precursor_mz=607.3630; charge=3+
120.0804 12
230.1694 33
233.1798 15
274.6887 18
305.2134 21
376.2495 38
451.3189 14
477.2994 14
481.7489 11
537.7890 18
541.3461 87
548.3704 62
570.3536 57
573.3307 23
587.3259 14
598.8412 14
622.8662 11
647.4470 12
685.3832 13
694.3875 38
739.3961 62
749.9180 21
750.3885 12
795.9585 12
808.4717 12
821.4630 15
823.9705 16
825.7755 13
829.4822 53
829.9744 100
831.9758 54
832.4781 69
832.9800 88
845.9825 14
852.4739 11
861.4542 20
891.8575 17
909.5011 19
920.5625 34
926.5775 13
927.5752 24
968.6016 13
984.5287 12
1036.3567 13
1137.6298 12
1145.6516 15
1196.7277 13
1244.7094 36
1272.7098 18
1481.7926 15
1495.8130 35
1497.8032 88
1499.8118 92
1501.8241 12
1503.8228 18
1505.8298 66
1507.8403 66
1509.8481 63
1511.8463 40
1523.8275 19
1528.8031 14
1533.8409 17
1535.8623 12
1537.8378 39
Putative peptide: no confident match
Neutral mass: 1819.067 Da

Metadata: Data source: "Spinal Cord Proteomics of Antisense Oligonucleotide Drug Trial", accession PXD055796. Taxon: Homo sapiens. Cleaved with trypsin. Run on Orbitrap Astral, fragmented with HCD.